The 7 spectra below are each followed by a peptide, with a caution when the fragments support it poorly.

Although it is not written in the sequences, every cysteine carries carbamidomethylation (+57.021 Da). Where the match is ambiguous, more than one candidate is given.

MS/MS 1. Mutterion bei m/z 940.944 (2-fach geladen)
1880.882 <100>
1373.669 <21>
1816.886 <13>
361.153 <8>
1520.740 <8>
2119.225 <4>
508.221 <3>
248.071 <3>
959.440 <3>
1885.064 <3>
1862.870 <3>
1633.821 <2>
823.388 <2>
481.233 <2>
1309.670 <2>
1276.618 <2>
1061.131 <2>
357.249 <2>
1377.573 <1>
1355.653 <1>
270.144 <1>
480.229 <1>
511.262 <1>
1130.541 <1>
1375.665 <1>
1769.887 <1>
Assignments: 248.071 = b2, 357.249 = y3, 361.153 = b3, 480.229 = y8 2+, 508.221 = b4, 959.440 = y8, 1276.618 = y11, 1309.670 = y12-CH4SO, 1355.653 = y12-H2O, 1373.669 = y12, 1520.740 = y13, 1633.821 = y14, 1880.882 = precursor
Top candidate: SCLFPFGLHCTGM[Oxidation]PIK
Est. probability: 0.90
Mods: oxidation on M13
Cleavages seen: 6 of 15

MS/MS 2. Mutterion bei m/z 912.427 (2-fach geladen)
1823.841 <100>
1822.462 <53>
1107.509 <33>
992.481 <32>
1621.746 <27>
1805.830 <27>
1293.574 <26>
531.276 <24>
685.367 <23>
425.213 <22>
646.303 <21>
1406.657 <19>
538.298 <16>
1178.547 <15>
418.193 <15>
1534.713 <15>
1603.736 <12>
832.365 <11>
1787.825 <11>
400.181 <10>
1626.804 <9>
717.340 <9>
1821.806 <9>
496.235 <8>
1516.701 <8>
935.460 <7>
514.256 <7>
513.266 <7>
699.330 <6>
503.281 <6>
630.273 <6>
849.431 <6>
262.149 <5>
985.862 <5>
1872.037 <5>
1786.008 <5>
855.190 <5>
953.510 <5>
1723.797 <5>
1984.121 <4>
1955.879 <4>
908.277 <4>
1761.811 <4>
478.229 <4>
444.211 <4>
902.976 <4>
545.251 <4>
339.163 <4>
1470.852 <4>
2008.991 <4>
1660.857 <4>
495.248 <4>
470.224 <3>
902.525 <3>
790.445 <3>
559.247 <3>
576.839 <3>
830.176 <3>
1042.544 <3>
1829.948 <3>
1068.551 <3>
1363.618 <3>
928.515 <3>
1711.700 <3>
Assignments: 444.211 = y5-NH3, 545.251 = y13-NH3 2+, 630.273 = b15-NH3 2+, 832.365 = b10, 935.460 = y10, 992.481 = y11, 1363.618 = b16, 1406.657 = y17
Top candidate: WSSGVGGSGGGSSGRSSAGAR
Est. probability: 0.60

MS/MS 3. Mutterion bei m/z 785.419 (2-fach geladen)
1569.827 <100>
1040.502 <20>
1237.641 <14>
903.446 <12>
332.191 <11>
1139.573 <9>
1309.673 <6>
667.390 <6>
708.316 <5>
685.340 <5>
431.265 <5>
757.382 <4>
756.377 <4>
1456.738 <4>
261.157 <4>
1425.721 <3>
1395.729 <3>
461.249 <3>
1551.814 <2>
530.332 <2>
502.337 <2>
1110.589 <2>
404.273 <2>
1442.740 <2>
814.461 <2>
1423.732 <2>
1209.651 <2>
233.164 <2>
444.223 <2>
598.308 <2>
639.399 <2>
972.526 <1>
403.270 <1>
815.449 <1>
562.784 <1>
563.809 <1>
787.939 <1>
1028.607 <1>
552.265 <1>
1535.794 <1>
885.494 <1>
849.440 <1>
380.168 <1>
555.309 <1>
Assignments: 233.164 = a2, 261.157 = b2, 332.191 = b3, 403.270 = a4, 431.265 = b4, 444.223 = y3-NH3, 461.249 = y3, 502.337 = a5, 530.332 = b5, 598.308 = y4, 639.399 = a6, 667.390 = b6, 685.340 = y5, 756.377 = y6, 814.461 = b7, 885.494 = b8, 903.446 = y7, 972.526 = b9, 1040.502 = y8, 1139.573 = y9, 1209.651 = a11, 1237.641 = b11, 1309.673 = y11, 1395.729 = a12, 1423.732 = b12, 1456.738 = y12, 1569.827 = precursor
Top candidate: LFAVVHFASHQWK
Est. probability: 0.99
Mods: none
Cleavages seen: 12 of 12

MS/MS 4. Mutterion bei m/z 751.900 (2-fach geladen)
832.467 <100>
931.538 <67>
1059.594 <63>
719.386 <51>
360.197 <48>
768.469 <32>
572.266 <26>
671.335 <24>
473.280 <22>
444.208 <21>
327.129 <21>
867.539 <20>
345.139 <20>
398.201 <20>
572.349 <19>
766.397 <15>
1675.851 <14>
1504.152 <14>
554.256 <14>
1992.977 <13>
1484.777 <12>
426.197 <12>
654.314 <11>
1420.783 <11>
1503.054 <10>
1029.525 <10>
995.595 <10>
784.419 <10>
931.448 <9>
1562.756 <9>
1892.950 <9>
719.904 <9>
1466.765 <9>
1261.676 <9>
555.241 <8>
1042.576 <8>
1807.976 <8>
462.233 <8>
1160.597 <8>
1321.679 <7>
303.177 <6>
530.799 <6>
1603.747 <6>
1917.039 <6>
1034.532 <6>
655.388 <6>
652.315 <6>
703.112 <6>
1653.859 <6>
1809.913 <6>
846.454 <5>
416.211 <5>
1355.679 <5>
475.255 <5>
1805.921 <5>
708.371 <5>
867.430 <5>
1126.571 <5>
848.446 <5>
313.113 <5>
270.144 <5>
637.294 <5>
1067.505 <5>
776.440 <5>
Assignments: 303.177 = y3, 327.129 = b3-H2O, 345.139 = b3, 360.197 = y4, 416.211 = a4, 426.197 = b4-H2O, 444.208 = b4, 473.280 = y5, 554.256 = b5-H2O, 555.241 = b5-NH3, 572.266 = b5, 572.349 = y6, 654.314 = b6-NH3, 655.388 = y7-CH4SO, 671.335 = b6, 719.386 = y7, 719.904 = precursor-CH4SO 2+, 768.469 = y8-CH4SO, 784.419 = b7, 832.467 = y8, 867.539 = y9-CH4SO, 931.448 = b8, 931.538 = y9, 995.595 = y10-CH4SO, 1042.576 = y10-NH3, 1059.594 = y10, 1126.571 = b10-NH3
Top candidate: ETNVQVLM[Oxidation]VLGAGR
Est. probability: 0.99
Mods: oxidation on M8
Cleavages seen: 9 of 13

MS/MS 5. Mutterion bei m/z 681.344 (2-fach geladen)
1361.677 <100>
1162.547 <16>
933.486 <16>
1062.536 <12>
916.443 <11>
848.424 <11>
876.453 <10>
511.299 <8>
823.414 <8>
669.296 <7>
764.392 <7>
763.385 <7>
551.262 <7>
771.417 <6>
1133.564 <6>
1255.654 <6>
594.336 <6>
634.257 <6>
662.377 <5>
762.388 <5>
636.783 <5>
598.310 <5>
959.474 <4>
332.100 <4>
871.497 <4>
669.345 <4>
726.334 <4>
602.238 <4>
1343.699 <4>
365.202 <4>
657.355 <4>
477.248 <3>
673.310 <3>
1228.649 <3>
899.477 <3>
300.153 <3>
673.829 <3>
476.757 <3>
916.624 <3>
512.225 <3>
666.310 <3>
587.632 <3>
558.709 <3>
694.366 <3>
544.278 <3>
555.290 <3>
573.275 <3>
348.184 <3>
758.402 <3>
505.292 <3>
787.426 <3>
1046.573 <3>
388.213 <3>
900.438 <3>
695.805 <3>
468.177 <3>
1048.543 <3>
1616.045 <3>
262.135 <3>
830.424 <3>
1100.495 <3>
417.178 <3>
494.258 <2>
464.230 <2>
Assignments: 300.153 = b3, 511.299 = y4, 573.275 = b5-H2O, 594.336 = y5-CH4SO, 771.417 = y6, 899.477 = y7, 1062.536 = y8, 1133.564 = y9, 1361.677 = precursor
Top candidate: DIAYQLM[Oxidation]HNIK
Est. probability: 0.90
Mods: oxidation on M7
Cleavages seen: 5 of 10

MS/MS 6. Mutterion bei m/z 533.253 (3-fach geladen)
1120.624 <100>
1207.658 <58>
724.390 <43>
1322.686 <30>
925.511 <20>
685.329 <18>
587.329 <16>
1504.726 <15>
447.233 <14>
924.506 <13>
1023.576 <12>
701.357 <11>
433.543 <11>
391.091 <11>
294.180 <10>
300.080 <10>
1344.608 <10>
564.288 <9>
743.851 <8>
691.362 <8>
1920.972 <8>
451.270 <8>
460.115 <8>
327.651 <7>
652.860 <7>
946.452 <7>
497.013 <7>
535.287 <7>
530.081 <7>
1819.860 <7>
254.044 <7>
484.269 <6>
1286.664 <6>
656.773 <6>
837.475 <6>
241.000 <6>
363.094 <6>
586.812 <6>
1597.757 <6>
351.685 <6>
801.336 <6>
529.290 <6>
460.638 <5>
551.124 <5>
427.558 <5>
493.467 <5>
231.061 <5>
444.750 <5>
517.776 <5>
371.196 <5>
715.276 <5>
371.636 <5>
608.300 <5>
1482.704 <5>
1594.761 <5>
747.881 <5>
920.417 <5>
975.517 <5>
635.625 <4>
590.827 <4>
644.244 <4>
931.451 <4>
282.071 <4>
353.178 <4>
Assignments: 294.180 = y2, 363.094 = a3, 391.091 = b3, 460.115 = b4-H2O, 587.329 = y5, 724.390 = y6, 837.475 = y7, 924.506 = y8, 1023.576 = y9, 1120.624 = y10, 1207.658 = y11, 1322.686 = y12, 1482.704 = y13
Top candidate: DCDSPVSLHHGVFK
Est. probability: 0.99
Mods: only the fixed ones
Cleavages seen: 10 of 13

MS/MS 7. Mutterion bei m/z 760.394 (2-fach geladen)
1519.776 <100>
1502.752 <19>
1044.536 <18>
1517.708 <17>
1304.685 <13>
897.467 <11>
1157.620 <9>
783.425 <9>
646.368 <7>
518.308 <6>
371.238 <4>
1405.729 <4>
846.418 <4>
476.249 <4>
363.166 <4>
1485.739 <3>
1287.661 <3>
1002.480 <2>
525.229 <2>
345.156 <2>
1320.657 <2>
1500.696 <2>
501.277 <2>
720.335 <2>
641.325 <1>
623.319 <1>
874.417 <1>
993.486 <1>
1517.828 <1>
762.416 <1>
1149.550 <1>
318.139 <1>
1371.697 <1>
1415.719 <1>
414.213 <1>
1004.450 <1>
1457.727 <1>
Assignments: 345.156 = b3-H2O, 363.166 = b3, 371.238 = y3, 476.249 = b4, 501.277 = y4-NH3, 518.308 = y4, 623.319 = b5, 646.368 = y5, 720.335 = b6-NH3, 783.425 = y6, 874.417 = b7, 897.467 = y7, 1002.480 = b8, 1044.536 = y8, 1149.550 = b9, 1157.620 = y9, 1287.661 = y10-NH3, 1304.685 = y10, 1405.729 = y11, 1519.776 = precursor
Top candidate: NTFLFNHQFPVR
Est. probability: 0.99
Mods: none
Cleavages seen: 9 of 11

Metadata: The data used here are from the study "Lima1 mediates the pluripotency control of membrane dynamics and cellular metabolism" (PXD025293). The origin of the sample is Mus musculus. Proximity-biotinylated lysates (1 mg) digested with LysC/trypsin; biotinylated peptides enriched with anti-biotin antibody beads; C18 Stage tips; nanoElute C18 90 min gradient; timsTOF Pro positive mode PASEF. The peptides result from digestion with trypsin. Mass spectrometer used: timsTOF Pro. The peak lists were processed by MaxQuant, which moves fragments of known charge to their 1+ m/z.